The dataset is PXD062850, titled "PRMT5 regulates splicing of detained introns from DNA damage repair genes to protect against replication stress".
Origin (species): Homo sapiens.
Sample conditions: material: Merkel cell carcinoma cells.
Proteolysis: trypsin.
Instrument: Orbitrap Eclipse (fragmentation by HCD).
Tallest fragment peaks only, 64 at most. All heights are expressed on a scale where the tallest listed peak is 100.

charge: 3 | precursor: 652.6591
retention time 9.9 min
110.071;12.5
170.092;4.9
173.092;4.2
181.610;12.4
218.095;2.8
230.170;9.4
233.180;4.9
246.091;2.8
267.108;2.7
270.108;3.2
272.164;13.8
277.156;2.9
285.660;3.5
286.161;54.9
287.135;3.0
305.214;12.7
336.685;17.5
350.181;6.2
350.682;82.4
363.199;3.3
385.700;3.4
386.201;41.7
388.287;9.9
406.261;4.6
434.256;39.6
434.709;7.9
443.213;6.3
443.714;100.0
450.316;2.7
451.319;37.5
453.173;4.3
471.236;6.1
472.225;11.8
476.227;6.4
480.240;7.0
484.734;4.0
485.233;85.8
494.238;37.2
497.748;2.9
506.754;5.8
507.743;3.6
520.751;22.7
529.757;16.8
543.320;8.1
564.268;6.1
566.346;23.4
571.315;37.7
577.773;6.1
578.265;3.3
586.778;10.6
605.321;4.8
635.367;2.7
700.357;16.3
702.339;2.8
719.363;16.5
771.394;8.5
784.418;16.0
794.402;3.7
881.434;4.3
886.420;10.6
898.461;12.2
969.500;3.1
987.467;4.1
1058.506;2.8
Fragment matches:
ion	m/z
y1+	451.319
y2+	566.346
y4+	784.418
y5+	898.461
y6+	969.500
b1+	434.256
b2+	571.315
b2++	286.161
b3+	700.357
b3++	350.682
b4+	771.394
b4++	386.201
b5+	886.420
b5++	443.714
b6+	987.467
b6++	494.238
b7+	1058.506
b7++	529.757
b8++	586.778
y3-H2O+	635.367
y5-NH3+	881.434
b2-H2O++	277.156
b5-H2O++	434.709
b6-H2O++	485.233
b7-H2O++	520.751
b8-H2O++	577.773
b8-NH3++	578.265
a1+	406.261
a2+	543.320
int(TA)	173.092
int(NM-CO)	218.095
int(NM)	246.091
int(HE)	267.108
int(TAN)	287.135
int(HEAD)	453.173
Imm-H	110.071
tag ion	305.214
Matches:
1. (tmtpro)-EHEADTANMSDK(tmtpro) | very strong, 99%
Mods: a TMTpro tag on the N-terminus and a TMTpro tag on K12; Precursor mass error: +0.2 ppm; Explained intensity: 80%; Cleavages seen: 10 of 11; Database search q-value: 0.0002; Source protein: N-alpha-acetyltransferase 15, NatA auxiliary subunit (NAA15, Q9BXJ9); Location: 579-590